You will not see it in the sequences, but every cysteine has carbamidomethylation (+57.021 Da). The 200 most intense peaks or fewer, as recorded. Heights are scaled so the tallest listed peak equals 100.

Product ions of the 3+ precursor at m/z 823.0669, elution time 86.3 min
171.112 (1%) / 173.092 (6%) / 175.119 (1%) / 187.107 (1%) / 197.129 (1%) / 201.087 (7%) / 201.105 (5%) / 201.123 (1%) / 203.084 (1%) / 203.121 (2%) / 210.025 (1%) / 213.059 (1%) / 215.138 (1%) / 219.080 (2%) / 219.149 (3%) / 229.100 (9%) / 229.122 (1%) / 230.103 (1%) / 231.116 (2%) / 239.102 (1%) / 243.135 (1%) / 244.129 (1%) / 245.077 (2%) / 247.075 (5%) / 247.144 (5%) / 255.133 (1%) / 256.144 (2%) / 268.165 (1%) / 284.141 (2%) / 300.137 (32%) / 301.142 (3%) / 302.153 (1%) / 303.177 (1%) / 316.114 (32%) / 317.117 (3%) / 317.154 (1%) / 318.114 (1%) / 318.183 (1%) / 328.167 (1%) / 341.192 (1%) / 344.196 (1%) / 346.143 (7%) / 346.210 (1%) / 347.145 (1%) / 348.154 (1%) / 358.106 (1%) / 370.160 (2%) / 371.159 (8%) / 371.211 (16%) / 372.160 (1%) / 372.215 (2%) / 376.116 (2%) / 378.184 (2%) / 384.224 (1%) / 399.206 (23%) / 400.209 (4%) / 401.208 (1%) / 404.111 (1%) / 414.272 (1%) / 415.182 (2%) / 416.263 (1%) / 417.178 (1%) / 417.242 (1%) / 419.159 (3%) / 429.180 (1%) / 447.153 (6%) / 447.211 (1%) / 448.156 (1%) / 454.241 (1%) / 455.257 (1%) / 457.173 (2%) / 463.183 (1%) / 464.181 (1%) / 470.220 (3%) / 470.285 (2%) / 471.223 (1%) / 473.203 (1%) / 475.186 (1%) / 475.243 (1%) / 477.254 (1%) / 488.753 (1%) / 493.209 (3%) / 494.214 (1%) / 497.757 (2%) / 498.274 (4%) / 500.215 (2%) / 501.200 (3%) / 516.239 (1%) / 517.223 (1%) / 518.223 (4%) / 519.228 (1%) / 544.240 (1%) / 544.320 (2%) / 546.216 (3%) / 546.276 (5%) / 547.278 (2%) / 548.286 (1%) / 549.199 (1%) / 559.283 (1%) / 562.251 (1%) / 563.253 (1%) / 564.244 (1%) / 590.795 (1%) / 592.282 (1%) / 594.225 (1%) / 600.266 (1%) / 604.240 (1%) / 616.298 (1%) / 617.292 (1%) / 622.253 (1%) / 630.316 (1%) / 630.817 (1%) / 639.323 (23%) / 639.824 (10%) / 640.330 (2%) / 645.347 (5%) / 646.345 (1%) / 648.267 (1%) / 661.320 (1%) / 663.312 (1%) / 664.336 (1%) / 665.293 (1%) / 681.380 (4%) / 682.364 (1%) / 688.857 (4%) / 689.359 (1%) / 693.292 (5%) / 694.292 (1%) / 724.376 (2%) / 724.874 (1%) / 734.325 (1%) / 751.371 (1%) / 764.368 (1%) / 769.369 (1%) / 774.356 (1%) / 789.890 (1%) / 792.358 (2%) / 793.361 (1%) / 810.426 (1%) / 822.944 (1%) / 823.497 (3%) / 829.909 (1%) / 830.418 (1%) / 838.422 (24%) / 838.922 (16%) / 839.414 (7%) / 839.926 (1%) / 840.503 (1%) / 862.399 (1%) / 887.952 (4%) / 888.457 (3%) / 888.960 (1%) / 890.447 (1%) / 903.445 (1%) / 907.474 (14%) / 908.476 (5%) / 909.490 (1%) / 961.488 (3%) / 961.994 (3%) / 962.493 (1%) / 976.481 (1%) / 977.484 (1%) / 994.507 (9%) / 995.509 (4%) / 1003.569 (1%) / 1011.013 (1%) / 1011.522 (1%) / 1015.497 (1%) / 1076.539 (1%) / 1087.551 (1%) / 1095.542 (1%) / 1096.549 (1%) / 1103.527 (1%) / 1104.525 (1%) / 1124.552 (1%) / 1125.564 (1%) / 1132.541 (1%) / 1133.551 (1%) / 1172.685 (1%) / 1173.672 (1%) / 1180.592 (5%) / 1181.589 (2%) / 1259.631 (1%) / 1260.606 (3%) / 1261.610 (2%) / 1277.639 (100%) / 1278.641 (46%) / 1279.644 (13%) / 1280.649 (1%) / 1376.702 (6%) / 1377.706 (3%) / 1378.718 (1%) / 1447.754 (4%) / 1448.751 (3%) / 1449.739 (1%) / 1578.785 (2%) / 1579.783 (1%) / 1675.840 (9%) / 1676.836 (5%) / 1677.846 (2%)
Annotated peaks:
1277.639  y10
1278.641  y10 M+1
316.114  b3
300.137  int PMA
838.422  y14²⁺
639.323  y10²⁺
399.206  int VPMA
838.922  y14²⁺ M+1
907.474  y7
1279.644  y10 M+2
639.824  y10²⁺ M+1
229.100  int PM
994.507  y8
1675.840  y14
346.143  int DMV
201.087  b2
447.153  b4
1376.702  y11
173.092  a2
1676.836  y14 M+1
693.292  b6
247.075  int DM
201.105  int PM-CO
247.144  int VF
1180.592  y9
908.476  y7 M+1
1447.754  y12
995.509  y8 M+1
688.857  y11²⁺
681.380  y5
400.209  int VPMA M+1
887.952  y15²⁺
419.159  a4
1260.606  y10-NH3
1377.706  y11 M+1
219.149  int VF-CO
961.488  y16²⁺
317.117  b3 M+1
888.457  y15²⁺ M+1
961.994  y16²⁺ M+1
301.142  int PMA M+1
1448.751  y12 M+1
493.209  int DMVF
245.077  int ED
724.376  y12²⁺
219.080  int DM-CO
378.184  int MVF
1181.589  y9 M+1
1677.846  y14 M+2
231.116  int MV
284.141  int PW
792.358  b7
640.330  y10²⁺ M+2
1261.610  y10-NH3 M+1
376.116  int EDM
203.121  int MV-CO
544.320  y4
500.215  int WSPE
497.757  y8²⁺
1578.785  y13
256.144  int PW-CO
171.112  int AV
175.119  y1
689.359  y11²⁺ M+1
962.493  y16²⁺ M+2
694.292  b6 M+1
888.960  y15²⁺ M+2
590.795  y9²⁺
358.106  int EDM-H2O
793.361  b7 M+1
475.186  int EDMV
303.177  y2
454.241  y7²⁺
829.909  y14-NH3²⁺
416.263  y3
665.293  a6
1259.631  y10-H2O
810.426  y6
302.153  int MAV
1280.649  y10 M+3
764.368  a7
328.167  int VPM
197.129  int VP
630.316  y10-H2O²⁺
1579.783  y13 M+1
347.145  int DMV M+1
630.817  y10-H2O²⁺ M+1
477.254  int MVFV
346.210  int VFV
448.156  b4 M+1
268.165  int AVP
789.890  y13²⁺
1076.539  y18²⁺
890.447  y7-NH3
230.103  int PM M+1
734.325  int PWSPEH
203.084  int MA
1378.718  y11 M+2
401.208  int VPMA M+2
724.874  y12²⁺ M+1
344.196  int FVP
488.753  y8-H2O²⁺
774.356  b7-H2O
341.192  y5²⁺
494.214  int DMVF M+1
977.484  y8-NH3
ID: AEDMVFVPMAVPWSPEHQLQR (near certain, 99%)
Modified residues: none; Elemental formula: C111H167N29O31S2; Calculated monoisotopic mass: 2466.1824 Da; Precursor mass error: -1.4 ppm; Explained intensity: 82%; Species: Homo sapiens; Precursor neutral mass: 2466.179 Da; Order not fixed by the main ion series: A1-E2

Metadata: The material is from Homo sapiens. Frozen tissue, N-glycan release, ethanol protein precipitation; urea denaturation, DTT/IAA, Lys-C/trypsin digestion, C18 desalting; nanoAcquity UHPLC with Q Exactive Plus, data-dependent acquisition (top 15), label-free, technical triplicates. Experimental condition: material: lung tissue; clinical group: lung adenocarcinoma tumor; method: nanoLC-MS/MS, Q Exactive Plus, data-dependent, label-free. Fragmentation: HCD.